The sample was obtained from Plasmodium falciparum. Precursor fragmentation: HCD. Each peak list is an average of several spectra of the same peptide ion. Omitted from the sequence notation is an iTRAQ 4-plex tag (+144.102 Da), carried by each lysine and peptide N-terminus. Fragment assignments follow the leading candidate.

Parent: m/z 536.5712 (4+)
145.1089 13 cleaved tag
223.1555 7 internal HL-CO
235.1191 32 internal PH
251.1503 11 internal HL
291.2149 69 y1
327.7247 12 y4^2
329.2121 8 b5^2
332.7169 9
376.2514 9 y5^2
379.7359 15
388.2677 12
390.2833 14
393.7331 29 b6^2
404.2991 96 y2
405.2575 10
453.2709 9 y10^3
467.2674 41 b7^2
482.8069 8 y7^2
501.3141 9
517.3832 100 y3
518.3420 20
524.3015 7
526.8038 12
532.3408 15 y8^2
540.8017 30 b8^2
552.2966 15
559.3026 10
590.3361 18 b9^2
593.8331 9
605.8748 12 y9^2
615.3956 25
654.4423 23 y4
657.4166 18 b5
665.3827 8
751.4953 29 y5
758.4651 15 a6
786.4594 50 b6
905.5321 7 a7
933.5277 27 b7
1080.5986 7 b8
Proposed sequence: RVLSGEFFVVNPHLLK
Estimated confidence: 99%
Other contenders: -
Modifications: only the fixed ones | Matched intensity: 80% | Bond coverage: 10 of 15